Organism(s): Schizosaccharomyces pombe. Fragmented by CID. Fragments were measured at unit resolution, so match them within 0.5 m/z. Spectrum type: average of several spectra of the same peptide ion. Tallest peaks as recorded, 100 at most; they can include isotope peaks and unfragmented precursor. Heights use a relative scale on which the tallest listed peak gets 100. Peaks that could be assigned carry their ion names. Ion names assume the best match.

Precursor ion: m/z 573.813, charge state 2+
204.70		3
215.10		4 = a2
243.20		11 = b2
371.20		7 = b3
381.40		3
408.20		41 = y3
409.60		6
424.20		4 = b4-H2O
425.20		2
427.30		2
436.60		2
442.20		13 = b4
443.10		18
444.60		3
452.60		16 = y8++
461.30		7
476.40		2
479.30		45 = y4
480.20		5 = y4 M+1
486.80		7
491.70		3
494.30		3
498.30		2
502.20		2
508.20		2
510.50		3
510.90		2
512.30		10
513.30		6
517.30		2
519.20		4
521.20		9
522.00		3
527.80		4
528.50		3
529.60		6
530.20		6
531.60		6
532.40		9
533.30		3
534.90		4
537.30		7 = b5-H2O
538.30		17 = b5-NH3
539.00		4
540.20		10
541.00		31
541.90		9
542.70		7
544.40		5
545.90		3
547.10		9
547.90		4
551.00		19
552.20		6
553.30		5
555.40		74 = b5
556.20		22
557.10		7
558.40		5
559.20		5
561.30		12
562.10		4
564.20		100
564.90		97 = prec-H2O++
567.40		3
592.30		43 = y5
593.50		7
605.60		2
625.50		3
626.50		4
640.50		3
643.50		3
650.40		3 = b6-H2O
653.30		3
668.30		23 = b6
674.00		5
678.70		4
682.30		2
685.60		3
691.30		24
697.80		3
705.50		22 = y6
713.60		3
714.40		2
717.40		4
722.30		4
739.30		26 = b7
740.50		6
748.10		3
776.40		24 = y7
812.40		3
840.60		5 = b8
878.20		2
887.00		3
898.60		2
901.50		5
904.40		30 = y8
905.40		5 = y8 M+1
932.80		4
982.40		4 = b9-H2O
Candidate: LEQAIIATC[+57.0215]K, high
PTMs: carbamidomethylation on C9
Chemical formula: C49H87N13O16S
Calculated monoisotopic mass: 1145.6114 Da
Share of listed intensity explained: 50%
Backbone bonds with an ion: 7 of 9
Protein: Probable octanoyltransferase (SPAC4F10.05c, O36017)
Protein positions: 117-126